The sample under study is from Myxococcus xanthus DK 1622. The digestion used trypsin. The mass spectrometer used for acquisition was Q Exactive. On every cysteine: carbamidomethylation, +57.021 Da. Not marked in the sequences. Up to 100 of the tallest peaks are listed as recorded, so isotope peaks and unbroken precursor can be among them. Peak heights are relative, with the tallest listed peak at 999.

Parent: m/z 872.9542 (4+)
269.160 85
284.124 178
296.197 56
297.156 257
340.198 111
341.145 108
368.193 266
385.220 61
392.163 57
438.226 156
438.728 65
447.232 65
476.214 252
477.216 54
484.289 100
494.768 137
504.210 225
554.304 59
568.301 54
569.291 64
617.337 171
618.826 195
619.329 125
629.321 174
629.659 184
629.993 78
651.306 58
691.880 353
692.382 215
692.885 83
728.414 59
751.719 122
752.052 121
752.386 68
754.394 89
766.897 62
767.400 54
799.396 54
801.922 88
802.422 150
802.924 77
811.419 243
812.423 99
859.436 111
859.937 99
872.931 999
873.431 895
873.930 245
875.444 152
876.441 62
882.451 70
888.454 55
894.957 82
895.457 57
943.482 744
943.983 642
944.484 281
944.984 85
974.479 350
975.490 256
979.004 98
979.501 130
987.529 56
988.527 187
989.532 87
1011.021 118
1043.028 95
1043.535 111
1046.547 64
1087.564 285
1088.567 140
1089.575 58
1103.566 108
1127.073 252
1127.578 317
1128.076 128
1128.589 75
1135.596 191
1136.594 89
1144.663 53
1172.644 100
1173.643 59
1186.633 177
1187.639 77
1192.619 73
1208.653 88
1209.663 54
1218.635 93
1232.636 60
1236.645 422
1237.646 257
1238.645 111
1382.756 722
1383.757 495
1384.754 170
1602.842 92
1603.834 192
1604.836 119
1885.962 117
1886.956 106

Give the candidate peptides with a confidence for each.
IDRVPFM[+15.9949]LFTPAGAAPADGYPVVIYGHGLTGNR (0.99)

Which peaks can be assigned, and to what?
284.124 → int PAD
296.197 → int PVV
297.156 → int PAGA
341.145 → int PADG
368.193 → b3-17
385.220 → b3
392.163 → int PFM[+15.9949]
438.226 → b7(2+)
438.728 → b7(2+) isotope
447.232 → y4
484.289 → b4
494.768 → b8(2+)
504.210 → int PADGY
568.301 → b9(2+)
617.337 → y6
618.826 → b10(2+)
619.329 → b10(2+) isotope
629.321 → y18(3+)
629.659 → y18(3+) isotope
629.993 → y18(3+) 2nd isotope
691.880 → y13(2+)
692.382 → y13(2+) isotope
692.885 → y13(2+) 2nd isotope
728.414 → b6
751.719 → y23(3+)
752.052 → y23(3+) isotope
752.386 → y23(3+) 2nd isotope
754.394 → y7
766.897 → b14(2+)
767.400 → b14(2+) isotope
801.922 → y15(2+)
802.422 → b15(2+)
802.924 → b15(2+) isotope
811.419 → y8
812.423 → y8 isotope
859.436 → y16(2+)
859.937 → y16(2+) isotope
875.444 → b7
876.441 → b7 isotope
894.957 → y17(2+)
895.457 → y17(2+) isotope
943.482 → y18(2+)
943.983 → y18(2+) isotope
944.484 → y18(2+) 2nd isotope
944.984 → y18(2+) 3rd isotope
974.479 → y9
975.490 → y9 isotope
979.004 → y19(2+)
979.501 → y19(2+) isotope
988.527 → b8
989.532 → b8 isotope
1043.028 → y21(2+)
1043.535 → y21(2+) isotope
1087.564 → y10
1088.567 → y10 isotope
1089.575 → y10 2nd isotope
1127.073 → y23(2+)
1127.578 → y23(2+) isotope
1128.076 → y23(2+) 2nd isotope
1135.596 → b9
1136.594 → b9 isotope
1172.644 → b10-64
1173.643 → b10-64 isotope
1186.633 → y11
1187.639 → y11 isotope
1192.619 → b23-18(2+)
1208.653 → a10
1209.663 → a10 isotope
1218.635 → b10-18
1236.645 → b10
1237.646 → b10 isotope
1238.645 → b10 2nd isotope
1382.756 → y13
1383.757 → y13 isotope
1384.754 → y13 2nd isotope
1602.842 → y15
1603.834 → b15
1604.836 → b15 isotope
1885.962 → y18
1886.956 → y18 isotope

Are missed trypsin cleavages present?
missed=1; after R3.

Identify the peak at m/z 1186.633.
The ion observed at m/z 1186.633 is y11. It represents the last 11 residues (VIYGHGLTGNR), charge 1+.